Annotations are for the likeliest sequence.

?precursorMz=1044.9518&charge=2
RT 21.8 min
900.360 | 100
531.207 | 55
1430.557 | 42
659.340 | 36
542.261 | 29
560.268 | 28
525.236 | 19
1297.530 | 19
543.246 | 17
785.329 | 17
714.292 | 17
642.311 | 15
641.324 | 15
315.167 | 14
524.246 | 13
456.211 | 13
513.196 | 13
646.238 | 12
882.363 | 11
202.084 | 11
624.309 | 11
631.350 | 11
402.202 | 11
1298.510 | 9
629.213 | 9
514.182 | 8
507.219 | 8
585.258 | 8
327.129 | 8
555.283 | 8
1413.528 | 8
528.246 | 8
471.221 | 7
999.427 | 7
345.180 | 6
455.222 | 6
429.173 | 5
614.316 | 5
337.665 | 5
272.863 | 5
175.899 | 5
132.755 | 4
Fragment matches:
* 531.21 = y5
* 646.24 = y6 +D
* 1430.56 = y14
* 202.08 = b2 +SN
* 315.17 = b3 +I
* 402.20 = b4 +S
* 560.27 = b6 +SA
* 659.34 = b7 +V
* 513.20 = y5-H2O
* 514.18 = y5-NH3
* 629.21 = y6-NH3
* 1413.53 = y14-NH3
* 471.22 = b5-H2O
* 542.26 = b6-H2O
* 543.25 = b6-NH3
* 641.32 = b7-H2O
* 642.31 = b7-NH3
* 327.13 = internal PDN
* 345.18 = internal SSAV
* 456.21 = internal PASAE
* 585.26 = internal PASAEE
Match: SNISSAVPASAEEEADPDNAD
Confidence: fairly high
Alternatives: n/a
Modifications: none
Elemental formula: C83H129N23O40
From protein: Protein RecA (recA, A0A8S0WQA3)
Position in protein: 326-346
Protein's organism: Acididesulfobacillus acetoxydans
Measured neutral mass: 2087.889 Da
Order not shown by the fragments: S1-N2, S5-A6, P8-A15, P17-D21

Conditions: The sample was sourced from Acididesulfobacillus acetoxydans. Sample details: strain: DSM 29876; material: cells; medium: anoxic basal medium with glycerol and yeast extract; time: mid-exponential phase; treatment: sulfate as electron acceptor (20 mM sulfate). Proteins were digested with trypsin. Acquisition details: instrument Orbitrap Exploris 480, fragmentation HCD.